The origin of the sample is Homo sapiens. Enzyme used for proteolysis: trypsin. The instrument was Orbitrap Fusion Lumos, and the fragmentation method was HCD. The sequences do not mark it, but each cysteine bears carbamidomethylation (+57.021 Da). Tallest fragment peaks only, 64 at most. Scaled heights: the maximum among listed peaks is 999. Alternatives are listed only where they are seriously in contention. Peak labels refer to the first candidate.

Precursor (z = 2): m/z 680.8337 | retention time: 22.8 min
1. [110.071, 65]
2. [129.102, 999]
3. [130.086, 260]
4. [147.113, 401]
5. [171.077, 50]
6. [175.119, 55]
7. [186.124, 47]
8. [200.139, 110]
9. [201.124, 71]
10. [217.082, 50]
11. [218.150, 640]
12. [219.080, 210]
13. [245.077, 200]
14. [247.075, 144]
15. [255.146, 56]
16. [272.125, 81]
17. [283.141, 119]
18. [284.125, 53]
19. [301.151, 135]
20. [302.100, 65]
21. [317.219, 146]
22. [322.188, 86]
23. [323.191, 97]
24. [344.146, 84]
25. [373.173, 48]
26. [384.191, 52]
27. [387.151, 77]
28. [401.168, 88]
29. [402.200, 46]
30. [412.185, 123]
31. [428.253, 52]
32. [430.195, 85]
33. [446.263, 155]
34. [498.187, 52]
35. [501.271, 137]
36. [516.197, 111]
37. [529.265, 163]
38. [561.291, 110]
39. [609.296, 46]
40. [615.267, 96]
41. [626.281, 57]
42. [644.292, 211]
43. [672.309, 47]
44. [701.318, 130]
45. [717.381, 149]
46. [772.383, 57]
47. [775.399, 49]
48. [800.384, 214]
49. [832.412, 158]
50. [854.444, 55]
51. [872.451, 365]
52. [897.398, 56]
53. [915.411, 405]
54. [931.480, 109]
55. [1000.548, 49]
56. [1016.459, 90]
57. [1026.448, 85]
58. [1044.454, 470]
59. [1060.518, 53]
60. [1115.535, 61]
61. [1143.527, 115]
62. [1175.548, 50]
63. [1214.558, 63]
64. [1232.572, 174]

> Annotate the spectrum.
* 147.113 = y1
* 218.150 = y2
* 317.219 = y3
* 446.263 = y4
* 561.291 = y5
* 717.381 = y7
* 832.412 = y8
* 931.480 = y9
* 1060.518 = y10
* 1175.548 = y11
* 1232.572 = y12
* 186.124 = b2
* 301.151 = b3
* 430.195 = b4
* 529.265 = b5
* 644.292 = b6
* 701.318 = b7
* 800.384 = b8
* 915.411 = b9
* 1044.454 = b10
* 1143.527 = b11
* 1214.558 = b12
* 129.102 = y1-18
* 130.086 = y1-17
* 200.139 = y2-18
* 201.124 = y2-17
* 428.253 = y4-18
* 283.141 = b3-18
* 284.125 = b3-17
* 412.185 = b4-18
* 626.281 = b6-18
* 897.398 = b9-18
* 1026.448 = b10-18
* 402.200 = a4
* 501.271 = a5
* 772.383 = a8
* 1016.459 = a10
* 1115.535 = a11
* 217.082 = internal DE-28
* 245.077 = internal DE
* 272.125 = internal VDG
* 302.100 = internal GDE
* 344.146 = internal DEV
* 387.151 = internal DGVD
* 401.168 = internal GDEV

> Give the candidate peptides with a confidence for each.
{"KGDEVDGVDEVAK": "99%"}

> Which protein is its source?
Poly [ADP-ribose] polymerase 1 (PARP1, P09874), residues 209 to 221.

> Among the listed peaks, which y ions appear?
y1, y2, y3, y4, y5, y7, y8, y9, y10, y11 and y12.

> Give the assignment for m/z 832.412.
m/z 832.412 = y8; the last 8 residues (DGVDEVAK), charge 1+.